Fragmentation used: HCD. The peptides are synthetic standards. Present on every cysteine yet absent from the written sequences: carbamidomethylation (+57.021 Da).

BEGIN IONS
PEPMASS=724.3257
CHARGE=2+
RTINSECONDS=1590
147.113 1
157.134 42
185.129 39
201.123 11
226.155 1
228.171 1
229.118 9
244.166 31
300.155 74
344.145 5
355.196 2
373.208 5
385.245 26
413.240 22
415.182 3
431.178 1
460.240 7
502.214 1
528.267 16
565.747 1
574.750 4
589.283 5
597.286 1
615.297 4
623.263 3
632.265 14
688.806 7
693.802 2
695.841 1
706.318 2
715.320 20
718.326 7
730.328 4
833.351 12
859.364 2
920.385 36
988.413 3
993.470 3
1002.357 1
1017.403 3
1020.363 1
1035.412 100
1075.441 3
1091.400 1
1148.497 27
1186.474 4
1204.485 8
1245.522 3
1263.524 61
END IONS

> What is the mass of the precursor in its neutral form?
With 1.00728 as the proton mass, (m/z − 1.00728) × 2 = 1446.637 Da.

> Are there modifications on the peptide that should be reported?
No reportable modification.

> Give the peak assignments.
m/z 147.113: y1
m/z 244.166: y2
m/z 373.208: y3
m/z 460.240: y4
m/z 589.283: y5
m/z 718.326: y6
m/z 833.351: y7
m/z 920.385: y8
m/z 1035.412: y9
m/z 1148.497: y10
m/z 574.750: y10²⁺
m/z 1263.524: y11
m/z 632.265: y11²⁺
m/z 688.806: y12²⁺
m/z 185.129: b2
m/z 300.155: b3
m/z 413.240: b4
m/z 528.267: b5
m/z 615.297: b6
m/z 730.328: b7
m/z 859.364: b8
m/z 988.413: b9
m/z 1075.441: b10
m/z 1204.485: b11
m/z 226.155: y2-H2O
m/z 355.196: y3-H2O
m/z 1017.403: y9-H2O
m/z 565.747: y10-H2O²⁺
m/z 1245.522: y11-H2O
m/z 623.263: y11-H2O²⁺
m/z 597.286: b6-H2O
m/z 1186.474: b11-H2O
m/z 157.134: a2
m/z 385.245: a4
m/z 715.320: p-H2O²⁺
m/z 201.123: internal LD-CO
m/z 229.118: internal LD
m/z 344.145: internal DID
m/z 431.178: internal DIDS

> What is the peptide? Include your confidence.
1. ALDIDSDEESEPK (prob. 0.99)

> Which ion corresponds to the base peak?
Ion: y9. m/z: 1035.412. Corresponds to the last 9 residues (DSDEESEPK), charge 1+.

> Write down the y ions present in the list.
y1, y2, y3, y4, y5, y6, y7, y8, y9, y10, y11 and y12.